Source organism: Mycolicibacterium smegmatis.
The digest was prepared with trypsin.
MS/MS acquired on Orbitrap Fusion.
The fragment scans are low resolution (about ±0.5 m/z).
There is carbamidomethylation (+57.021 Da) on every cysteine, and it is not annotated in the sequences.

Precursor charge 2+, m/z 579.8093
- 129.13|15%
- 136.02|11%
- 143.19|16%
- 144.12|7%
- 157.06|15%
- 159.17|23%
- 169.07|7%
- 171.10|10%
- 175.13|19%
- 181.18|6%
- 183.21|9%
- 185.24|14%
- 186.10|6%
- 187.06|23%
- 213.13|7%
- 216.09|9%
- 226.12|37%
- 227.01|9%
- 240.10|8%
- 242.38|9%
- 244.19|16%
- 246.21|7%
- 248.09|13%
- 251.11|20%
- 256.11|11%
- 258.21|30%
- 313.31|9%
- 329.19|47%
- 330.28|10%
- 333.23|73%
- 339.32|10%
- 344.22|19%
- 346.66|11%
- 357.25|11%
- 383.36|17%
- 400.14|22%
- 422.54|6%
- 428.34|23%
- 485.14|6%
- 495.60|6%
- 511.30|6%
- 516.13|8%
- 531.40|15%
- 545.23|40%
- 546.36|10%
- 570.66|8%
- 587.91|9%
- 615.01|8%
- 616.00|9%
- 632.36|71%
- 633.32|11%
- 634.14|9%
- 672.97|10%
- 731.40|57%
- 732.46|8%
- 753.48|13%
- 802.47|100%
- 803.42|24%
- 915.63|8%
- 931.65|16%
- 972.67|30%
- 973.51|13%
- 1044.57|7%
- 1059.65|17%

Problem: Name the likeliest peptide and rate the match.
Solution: {"VSGLAVSPDGTR": "confident"}

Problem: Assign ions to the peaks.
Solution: a2 = 159.17, b2-H2O = 169.07, y1 = 175.13, b2 = 187.06, a3 = 216.09, b3-H2O = 226.12, b3 = 244.19, y2-H2O = 258.21, a4 = 329.19, y3 = 333.23, b4-H2O = 339.32, b4 = 357.25, b5 = 428.34, y5 = 545.23, y5 M+1 = 546.36, y6 = 632.36, y6 M+1 = 633.32, y7 = 731.40, y7 M+1 = 732.46, y8 = 802.47, y8 M+1 = 803.42, y9 = 915.63, y10 = 972.67, y10 M+1 = 973.51, y11 = 1059.65

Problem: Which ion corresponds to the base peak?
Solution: mz=802.47; ion=y8; description=the last 8 residues (AVSPDGTR), charge 1+